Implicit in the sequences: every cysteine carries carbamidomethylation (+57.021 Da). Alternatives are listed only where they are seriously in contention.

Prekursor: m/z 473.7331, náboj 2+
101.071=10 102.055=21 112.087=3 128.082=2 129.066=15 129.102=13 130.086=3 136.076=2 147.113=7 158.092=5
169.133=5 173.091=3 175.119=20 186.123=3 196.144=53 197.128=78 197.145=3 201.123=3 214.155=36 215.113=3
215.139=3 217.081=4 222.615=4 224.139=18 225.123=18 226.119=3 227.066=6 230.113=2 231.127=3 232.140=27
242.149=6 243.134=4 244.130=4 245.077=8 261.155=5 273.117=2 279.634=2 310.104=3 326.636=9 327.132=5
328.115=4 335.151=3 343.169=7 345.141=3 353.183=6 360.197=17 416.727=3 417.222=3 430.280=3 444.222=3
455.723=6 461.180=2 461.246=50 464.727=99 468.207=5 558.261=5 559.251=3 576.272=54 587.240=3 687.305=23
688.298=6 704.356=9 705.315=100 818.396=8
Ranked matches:
1. QIEDTQGR (very high)
Elemental formula: C37H63N13O16; Theoretical neutral mass: 945.4516 Da; Explained intensity: 70%; Backbone bonds with an ion: 7 of 7; Residues whose order the peaks leave open: none
Identified fragments: 101.071 -> a1+ | 102.055 -> Imm-E | 112.087 -> Imm-R-NH3 | 158.092 -> y1-NH3+ | 175.119 -> y1+ | 214.155 -> a2+ | 215.113 -> y2-NH3+ | 215.139 -> internal IE-CO | 217.081 -> internal DT | 222.615 -> y4-NH3++ | 224.139 -> b2-H2O+ | 225.123 -> b2-NH3+ | 227.066 -> internal ED-H2O | 230.113 -> internal TQ | 231.127 -> y4++ | 232.140 -> y2+ | 242.149 -> b2+ | 243.134 -> internal IE | 245.077 -> internal ED | 279.634 -> y5-H2O++ | 327.132 -> internal DTQ-H2O | 343.169 -> y3-NH3+ | 345.141 -> internal DTQ | 353.183 -> b3-H2O+ | 360.197 -> y3+ | 444.222 -> y4-NH3+ | 461.246 -> y4+ | 464.727 -> prec-H2O++ | 468.207 -> b4-H2O+ | 558.261 -> y5-H2O+ | 559.251 -> y5-NH3+ | 576.272 -> y5+ | 687.305 -> y6-H2O+ | 705.315 -> y6+ | 818.396 -> y7+

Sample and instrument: The sample was obtained from Marchantia polymorpha. Proteins were proteolysed with trypsin. Acquired on Q Exactive Plus with HCD.